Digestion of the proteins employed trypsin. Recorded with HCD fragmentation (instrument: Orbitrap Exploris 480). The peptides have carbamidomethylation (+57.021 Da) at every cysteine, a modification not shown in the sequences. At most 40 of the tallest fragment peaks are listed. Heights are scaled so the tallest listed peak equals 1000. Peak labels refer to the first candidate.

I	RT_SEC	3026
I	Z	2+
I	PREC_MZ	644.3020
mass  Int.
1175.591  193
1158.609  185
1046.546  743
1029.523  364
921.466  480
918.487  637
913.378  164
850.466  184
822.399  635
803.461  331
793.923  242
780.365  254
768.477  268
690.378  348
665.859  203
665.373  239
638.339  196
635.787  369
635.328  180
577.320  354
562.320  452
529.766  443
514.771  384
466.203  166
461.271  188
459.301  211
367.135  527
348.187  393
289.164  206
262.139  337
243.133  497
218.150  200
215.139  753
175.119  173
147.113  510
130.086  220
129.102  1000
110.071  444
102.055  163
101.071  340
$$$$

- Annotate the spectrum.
  147.11 -> y(1) +K, 262.14 -> y(2) +D, 822.40 -> y(8), 921.47 -> y(9) +V, 529.77 -> y(10)++ +H, 367.14 -> b(3) +DNH, 466.20 -> b(4) +V, 913.38 -> b(9), 129.10 -> y(1)-H2O, 130.09 -> y(1)-NH3, 635.79 -> parent-NH3++, 110.07 -> imm H

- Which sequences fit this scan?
  DNHVDFAGGIDK
Confidence: 99%
Competing matches: nothing close
Apparently also in the isolation window: LEQDLQTLSNK (2+), giving 243.13 -> b(2), 348.19 -> y(3), 461.27 -> y(4), 562.32 -> y(5), 690.38 -> y(6), 803.46 -> y(7), 918.49 -> y(8), 1046.55 -> y(9), 1175.59 -> y(10)